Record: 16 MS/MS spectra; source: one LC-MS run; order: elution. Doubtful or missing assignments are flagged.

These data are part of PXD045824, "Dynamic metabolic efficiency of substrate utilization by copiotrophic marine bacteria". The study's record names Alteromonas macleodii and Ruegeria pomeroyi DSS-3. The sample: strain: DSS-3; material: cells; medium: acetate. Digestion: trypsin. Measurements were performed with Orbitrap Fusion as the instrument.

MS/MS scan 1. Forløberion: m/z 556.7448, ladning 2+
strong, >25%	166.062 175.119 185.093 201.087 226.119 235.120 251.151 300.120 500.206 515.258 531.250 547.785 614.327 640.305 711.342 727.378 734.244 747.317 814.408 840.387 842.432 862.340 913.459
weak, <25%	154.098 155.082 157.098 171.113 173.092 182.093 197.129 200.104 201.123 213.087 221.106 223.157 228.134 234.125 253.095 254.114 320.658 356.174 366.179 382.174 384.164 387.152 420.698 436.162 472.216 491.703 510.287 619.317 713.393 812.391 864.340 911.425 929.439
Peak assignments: none
First choice: unassigned

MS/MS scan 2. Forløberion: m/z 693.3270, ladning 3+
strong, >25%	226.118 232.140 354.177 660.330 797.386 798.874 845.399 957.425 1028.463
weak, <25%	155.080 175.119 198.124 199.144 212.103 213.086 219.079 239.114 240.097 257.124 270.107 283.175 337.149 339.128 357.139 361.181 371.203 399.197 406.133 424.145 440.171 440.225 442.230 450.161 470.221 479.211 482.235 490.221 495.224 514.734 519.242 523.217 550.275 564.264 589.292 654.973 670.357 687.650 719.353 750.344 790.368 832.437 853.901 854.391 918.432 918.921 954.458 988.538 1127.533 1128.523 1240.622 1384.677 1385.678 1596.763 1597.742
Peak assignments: 175.12 -> y1, 232.14 -> y2, 361.18 -> y3, 490.22 -> y4, 589.29 -> y5, 660.33 -> y6, 797.39 -> y7, 399.20 -> y7 2+, 957.43 -> y8, 479.21 -> y8 2+, 1028.46 -> y9, 514.73 -> y9 2+, 1127.53 -> y10, 564.26 -> y10 2+, 1240.62 -> y11, 1384.68 -> y13, 750.34 -> y14 2+, 1596.76 -> y15, 798.87 -> y15 2+, 226.12 -> b2, 354.18 -> b3, 482.24 -> b4, 790.37 -> y15-NH3 2+, 853.90 -> y16-H2O 2+, 854.39 -> y16-NH3 2+, 918.43 -> y17-NH3 2+, 337.15 -> b3-NH3, 198.12 -> a2, 687.65 -> precursor-NH3 3+, 213.09 -> int(PD), 257.12 -> int(QQ), 270.11 -> int(PDG), 357.14 -> int(PDGS), 440.17 -> int(AC[Carbamidomethyl]HA), 470.22 -> int(PDGSL), 1385.68 -> y13 M+1
First choice: PQQQPDGSLVAC[Carbamidomethyl]HAVEEGR (prob. 90%)
Chemical formula: C85H136N28O31S
Theoretical neutral mass: 2076.9647 Da

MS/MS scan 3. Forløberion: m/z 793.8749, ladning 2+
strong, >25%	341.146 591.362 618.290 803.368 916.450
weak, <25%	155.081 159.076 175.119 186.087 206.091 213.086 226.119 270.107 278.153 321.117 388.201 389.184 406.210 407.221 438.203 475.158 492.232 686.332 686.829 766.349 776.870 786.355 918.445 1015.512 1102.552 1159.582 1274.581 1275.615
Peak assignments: none
First choice: not identified

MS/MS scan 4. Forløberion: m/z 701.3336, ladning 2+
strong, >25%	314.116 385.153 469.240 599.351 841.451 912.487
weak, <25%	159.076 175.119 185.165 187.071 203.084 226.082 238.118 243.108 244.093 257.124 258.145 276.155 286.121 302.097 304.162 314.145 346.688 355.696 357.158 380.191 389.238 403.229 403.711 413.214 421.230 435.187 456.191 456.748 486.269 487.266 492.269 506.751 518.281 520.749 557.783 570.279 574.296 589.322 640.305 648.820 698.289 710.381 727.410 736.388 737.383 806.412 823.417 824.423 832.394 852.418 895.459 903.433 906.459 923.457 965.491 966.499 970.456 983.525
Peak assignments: 175.12 -> y1, 304.16 -> y2, 403.23 -> y3, 640.31 -> b5
First choice: EIYPHETEVER (prob. 30%)
Probable second peptide in the scan: DADQM[Oxidation]SFAEIEK/2 at m/z 700.30, with 187.07 -> b2, 276.16 -> y2, 302.10 -> b3, 389.24 -> y3, 518.28 -> y4, 589.32 -> y5, 736.39 -> y6, 823.42 -> y7, 970.46 -> y8

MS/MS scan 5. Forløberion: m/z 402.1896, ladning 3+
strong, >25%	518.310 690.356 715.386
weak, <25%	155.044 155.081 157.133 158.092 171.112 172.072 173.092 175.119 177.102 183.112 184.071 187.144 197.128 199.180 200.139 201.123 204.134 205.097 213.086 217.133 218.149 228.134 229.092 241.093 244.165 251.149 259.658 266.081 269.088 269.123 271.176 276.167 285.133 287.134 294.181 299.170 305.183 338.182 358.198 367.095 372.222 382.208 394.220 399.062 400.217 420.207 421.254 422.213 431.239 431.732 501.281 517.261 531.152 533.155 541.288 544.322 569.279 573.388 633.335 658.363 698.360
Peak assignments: none
First choice: unidentified
A peptide near this m/z would explain some peaks: GGNGGFGNLHFK/3 at m/z 402.20, with 229.09 -> b3, 294.18 -> y2, 431.24 -> y3, 544.32 -> y4, 658.36 -> y5, 715.39 -> y6

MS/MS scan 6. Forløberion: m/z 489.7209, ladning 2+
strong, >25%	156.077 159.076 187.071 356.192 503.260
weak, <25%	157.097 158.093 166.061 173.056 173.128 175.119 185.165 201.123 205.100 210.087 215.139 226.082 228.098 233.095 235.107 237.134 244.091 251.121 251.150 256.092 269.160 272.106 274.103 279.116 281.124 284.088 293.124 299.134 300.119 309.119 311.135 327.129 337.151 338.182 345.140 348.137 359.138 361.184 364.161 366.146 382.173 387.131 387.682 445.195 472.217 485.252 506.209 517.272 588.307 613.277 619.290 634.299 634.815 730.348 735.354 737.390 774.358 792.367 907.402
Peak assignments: none
First choice: no confident match

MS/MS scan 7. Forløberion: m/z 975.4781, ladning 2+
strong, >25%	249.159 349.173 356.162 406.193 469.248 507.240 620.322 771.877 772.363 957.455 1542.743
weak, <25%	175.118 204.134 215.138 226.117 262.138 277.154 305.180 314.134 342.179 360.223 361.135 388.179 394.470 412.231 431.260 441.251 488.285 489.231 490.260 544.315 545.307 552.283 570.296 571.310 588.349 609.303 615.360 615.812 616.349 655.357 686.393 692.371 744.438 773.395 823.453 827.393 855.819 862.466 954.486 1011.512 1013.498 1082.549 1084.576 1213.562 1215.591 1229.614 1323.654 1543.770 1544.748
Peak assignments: none
First choice: unknown
A peptide near this m/z would explain some peaks: IYEPTDFAGMHAAGAVAAR/2 at m/z 974.47, with 175.12 -> y1, 277.15 -> b2, 615.36 -> y7, 686.39 -> y8, 823.45 -> y9, 1011.51 -> y11, 1082.55 -> y12, 1229.61 -> y13, 1542.74 -> y16

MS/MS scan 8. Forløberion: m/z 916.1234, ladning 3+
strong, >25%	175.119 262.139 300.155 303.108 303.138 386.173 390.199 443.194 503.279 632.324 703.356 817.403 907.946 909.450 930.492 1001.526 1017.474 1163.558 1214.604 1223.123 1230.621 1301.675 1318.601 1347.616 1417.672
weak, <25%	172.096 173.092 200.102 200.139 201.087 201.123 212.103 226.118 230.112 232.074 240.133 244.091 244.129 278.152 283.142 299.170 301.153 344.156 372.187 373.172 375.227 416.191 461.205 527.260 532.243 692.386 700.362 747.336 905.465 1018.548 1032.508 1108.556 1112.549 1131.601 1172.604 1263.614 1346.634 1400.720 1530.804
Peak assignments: none
First choice: unidentified

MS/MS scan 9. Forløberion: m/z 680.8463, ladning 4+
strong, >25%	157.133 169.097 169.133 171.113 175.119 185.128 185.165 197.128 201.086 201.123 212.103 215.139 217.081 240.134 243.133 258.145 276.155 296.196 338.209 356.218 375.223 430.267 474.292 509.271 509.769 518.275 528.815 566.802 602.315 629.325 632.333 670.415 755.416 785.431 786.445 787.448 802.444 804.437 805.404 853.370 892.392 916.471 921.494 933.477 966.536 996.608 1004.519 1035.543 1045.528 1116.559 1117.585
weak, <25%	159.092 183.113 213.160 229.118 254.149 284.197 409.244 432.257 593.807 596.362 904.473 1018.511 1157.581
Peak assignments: none
First choice: unidentified
A peptide near this m/z would explain some peaks: QVAMHIAAVNPAALSEAEMDPVVVEK/4 at m/z 680.60, with 276.16 -> y2, 375.22 -> y3, 474.29 -> y4, 670.42 -> y6, 921.49 -> b9, 1035.54 -> b10, 1045.53 -> y9, 1116.56 -> y10

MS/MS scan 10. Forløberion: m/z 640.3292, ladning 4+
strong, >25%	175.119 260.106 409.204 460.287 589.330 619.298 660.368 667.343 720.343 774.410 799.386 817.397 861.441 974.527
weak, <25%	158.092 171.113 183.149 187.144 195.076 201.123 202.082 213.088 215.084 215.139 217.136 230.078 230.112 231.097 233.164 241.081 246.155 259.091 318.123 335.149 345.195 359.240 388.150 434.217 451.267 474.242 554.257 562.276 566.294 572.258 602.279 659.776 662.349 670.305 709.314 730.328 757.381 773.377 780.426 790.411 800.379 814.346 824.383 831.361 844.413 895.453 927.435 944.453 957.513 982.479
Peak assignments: none
First choice: no peptide assigned

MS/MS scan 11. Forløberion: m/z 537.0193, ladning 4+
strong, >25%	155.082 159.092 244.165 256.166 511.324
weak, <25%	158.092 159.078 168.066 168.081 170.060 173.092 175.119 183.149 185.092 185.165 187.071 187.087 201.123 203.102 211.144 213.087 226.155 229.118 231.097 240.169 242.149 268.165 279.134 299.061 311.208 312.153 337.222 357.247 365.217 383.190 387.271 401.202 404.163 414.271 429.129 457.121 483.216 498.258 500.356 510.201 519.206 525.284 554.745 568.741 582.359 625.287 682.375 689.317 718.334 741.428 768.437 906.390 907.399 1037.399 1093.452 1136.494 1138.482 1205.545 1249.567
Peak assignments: none
First choice: unassigned

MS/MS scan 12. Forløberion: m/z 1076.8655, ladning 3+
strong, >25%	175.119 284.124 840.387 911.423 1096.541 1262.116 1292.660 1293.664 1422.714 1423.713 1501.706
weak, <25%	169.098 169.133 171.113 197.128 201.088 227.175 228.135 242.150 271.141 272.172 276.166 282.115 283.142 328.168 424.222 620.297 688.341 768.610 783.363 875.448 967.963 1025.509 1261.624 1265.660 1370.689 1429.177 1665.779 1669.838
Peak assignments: none
First choice: no reliable match

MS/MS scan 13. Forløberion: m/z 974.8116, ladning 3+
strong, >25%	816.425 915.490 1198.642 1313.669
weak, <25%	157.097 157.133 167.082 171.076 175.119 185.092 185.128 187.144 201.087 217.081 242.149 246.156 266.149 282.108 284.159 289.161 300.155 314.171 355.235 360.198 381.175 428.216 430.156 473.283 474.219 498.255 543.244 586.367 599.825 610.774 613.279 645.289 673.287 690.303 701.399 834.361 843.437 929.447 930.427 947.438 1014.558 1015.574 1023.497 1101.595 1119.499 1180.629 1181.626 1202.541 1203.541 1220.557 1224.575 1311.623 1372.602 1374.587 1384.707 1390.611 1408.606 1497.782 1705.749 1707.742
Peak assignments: none
First choice: unknown

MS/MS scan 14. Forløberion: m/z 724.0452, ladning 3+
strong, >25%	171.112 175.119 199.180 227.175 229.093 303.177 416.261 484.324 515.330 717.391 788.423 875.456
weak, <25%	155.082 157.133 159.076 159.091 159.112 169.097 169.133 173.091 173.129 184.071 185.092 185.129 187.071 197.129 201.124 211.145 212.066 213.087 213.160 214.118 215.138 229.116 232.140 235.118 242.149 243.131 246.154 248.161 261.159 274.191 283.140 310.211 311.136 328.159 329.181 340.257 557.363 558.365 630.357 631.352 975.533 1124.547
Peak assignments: none
First choice: unassigned

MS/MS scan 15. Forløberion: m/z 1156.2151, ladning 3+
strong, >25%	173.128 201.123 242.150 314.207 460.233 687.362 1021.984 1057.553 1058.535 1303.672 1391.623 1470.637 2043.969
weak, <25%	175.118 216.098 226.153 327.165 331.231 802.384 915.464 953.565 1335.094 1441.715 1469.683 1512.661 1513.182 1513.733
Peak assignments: none
First choice: not identified

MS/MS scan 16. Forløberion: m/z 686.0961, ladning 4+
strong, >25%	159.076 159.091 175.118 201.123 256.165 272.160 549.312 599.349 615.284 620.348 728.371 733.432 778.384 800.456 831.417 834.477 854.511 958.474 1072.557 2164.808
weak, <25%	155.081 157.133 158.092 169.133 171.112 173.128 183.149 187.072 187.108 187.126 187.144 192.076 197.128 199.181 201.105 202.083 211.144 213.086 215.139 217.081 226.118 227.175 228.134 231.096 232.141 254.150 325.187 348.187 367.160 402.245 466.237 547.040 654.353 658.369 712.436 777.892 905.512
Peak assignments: none
First choice: not identified